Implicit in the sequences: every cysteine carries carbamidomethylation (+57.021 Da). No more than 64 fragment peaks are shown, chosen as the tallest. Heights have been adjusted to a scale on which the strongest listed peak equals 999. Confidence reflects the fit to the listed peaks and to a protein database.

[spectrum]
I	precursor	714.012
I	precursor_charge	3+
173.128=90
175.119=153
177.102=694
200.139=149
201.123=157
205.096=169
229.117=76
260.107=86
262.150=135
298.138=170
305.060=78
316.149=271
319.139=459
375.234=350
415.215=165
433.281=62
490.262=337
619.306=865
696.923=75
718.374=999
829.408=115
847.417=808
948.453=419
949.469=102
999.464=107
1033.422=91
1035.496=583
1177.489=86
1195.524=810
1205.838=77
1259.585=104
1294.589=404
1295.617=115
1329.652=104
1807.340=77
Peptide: GFNIDSLVVCSTEVEDLSR
Match probability: 99%
Close rivals: nothing close
Mods: only the fixed ones; Theoretical neutral mass: 2139.0154 Da; Intensity explained: 87%; Species: Verticillium dahliae; Neutral mass: 2139.014 Da
Peak annotations:
ion	m/z
internal SL-CO	173.128
y1	175.119
a2	177.102
internal SL	201.123
b2	205.096
internal ID	229.117
internal VC	260.107
y2	262.150
internal IDS-H2O	298.138
internal IDS	316.149
b3	319.139
y3	375.234
internal DSLV	415.215
y4	490.262
y5	619.306
y6	718.374
b8-NH3	829.408
y7	847.417
y8	948.453
y9	1035.496
y10	1195.524
y11	1294.589

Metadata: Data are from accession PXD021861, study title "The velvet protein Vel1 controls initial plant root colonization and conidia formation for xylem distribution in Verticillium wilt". Sample from Verticillium dahliae JR2. Conditions of this sample: strain: JR2; material: mycelium; medium: potato dextrose medium; time: 72 h growth; extract: GFP-Trap affinity pull-down. The digesting enzyme was trypsin. Spectra from Q Exactive HF. Multiply charged fragments may be listed at their singly charged m/z, since the data were charge-deconvoluted.